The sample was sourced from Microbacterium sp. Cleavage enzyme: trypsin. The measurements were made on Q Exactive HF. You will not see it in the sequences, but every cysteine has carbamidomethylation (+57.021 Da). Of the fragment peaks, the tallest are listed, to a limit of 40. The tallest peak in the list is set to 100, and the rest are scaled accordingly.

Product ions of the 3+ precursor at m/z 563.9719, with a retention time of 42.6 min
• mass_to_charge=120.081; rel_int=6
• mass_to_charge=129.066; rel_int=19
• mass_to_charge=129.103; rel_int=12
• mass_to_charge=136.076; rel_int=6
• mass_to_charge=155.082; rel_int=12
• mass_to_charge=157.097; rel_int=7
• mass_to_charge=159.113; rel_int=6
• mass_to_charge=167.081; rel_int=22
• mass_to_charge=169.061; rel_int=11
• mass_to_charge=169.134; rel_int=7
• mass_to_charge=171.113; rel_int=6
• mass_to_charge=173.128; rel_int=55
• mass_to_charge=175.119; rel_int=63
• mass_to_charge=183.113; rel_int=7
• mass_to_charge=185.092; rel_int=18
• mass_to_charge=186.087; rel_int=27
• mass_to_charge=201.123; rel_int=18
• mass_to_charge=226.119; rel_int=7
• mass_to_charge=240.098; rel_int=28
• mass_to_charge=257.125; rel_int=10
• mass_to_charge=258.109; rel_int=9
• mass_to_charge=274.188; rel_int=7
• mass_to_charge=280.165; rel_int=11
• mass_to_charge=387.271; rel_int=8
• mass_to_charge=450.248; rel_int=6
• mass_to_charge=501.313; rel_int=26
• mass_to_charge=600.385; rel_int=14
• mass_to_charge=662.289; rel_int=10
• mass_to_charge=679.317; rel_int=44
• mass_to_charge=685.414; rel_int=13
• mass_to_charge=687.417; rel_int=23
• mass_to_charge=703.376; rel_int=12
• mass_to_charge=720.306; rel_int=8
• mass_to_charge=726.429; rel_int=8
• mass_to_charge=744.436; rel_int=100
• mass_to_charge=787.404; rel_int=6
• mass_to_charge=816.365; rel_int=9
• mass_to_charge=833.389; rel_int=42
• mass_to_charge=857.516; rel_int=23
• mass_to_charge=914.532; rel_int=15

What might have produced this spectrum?
IGAHADNPGLGSVNLVR
Chance of being right: 0.99

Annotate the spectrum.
[(129.066, "internal GA"), (155.082, "internal PG"), (171.113, "b2"), (175.119, "y1"), (274.188, "y2"), (387.271, "y3"), (450.248, "b5"), (501.313, "y4"), (600.385, "y5"), (662.289, "b7-17"), (679.317, "b7"), (687.417, "y6"), (726.429, "y7-18"), (744.436, "y7"), (816.365, "b9-17"), (833.389, "b9"), (857.516, "y8"), (914.532, "y9")]

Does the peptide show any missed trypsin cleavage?
No missed cleavages.

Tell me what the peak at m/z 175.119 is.
At m/z 175.119 the ion is y1, which denotes the last residue (R), charge 1+.

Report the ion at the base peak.
That peak, m/z 744.436, is y7: the last 7 residues (GSVNLVR), charge 1+.